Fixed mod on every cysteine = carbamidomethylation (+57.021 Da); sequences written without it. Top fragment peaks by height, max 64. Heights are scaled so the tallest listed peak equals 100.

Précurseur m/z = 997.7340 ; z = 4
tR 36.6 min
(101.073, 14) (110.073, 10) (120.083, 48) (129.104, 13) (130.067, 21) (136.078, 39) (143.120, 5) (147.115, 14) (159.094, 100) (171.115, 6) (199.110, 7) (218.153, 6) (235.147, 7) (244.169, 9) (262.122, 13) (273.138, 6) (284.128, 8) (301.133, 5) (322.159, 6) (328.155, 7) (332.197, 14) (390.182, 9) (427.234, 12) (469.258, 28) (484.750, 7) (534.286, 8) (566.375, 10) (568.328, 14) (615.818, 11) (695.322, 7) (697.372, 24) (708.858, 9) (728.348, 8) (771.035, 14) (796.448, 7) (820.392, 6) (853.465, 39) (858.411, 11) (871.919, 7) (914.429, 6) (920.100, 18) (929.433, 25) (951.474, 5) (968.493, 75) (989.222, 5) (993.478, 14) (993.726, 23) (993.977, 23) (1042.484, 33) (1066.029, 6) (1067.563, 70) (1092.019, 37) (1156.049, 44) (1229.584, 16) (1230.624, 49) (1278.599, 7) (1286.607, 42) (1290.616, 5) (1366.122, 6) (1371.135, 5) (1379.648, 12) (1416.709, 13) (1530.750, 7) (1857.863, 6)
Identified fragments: 147.12 is y1; 218.15 is y2; 332.20 is y3; 469.26 is y4; 568.33 is y5; 697.37 is y6; 796.45 is y7; 853.47 is y8; 427.23 is y8++; 968.49 is y9; 484.75 is y9++; 1067.56 is y10; 534.29 is y10++; 1230.62 is y11; 615.82 is y11++; 1416.71 is y12; 708.86 is y12++; 1530.75 is y13; 1066.03 is y18++; 1286.61 is b22++; 1379.65 is b23++; 129.10 is y1-H2O; 951.47 is y9-NH3; 1371.14 is b23-NH3++; 993.48 is prec-NH3++++; 171.12 is internal-TP-CO; 199.11 is internal-TP; 262.12 is internal-FN; 273.14 is internal-NW-CO; 301.13 is internal-NW; 328.16 is internal-TPE; 390.18 is internal-QFN; 101.07 is immonium Q; 110.07 is immonium H; 120.08 is immonium F; 136.08 is immonium Y; 159.09 is immonium W; 993.73 is prec-NH3++++ 13C; 993.98 is prec-NH3++++ 13C2
Ranked matches:
- [Carbamyl]-RTPEVTCVVVDVSQEDPEVQFNWYVDGVEVHNAK (0.99)
Modified residues: carbamylation on the N-terminus
Chemical formula: C174H263N47O59S
Monoisotopic mass: 3986.8745 Da
Mass error: +8.1 ppm
Matched intensity: 71%
From protein: Immunoglobulin heavy constant gamma 4 (IGHG4, P01861)
Residues: 135-168
Organism: Homo sapiens

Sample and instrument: This one is from Homo sapiens. Note that fragmentation was by HCD.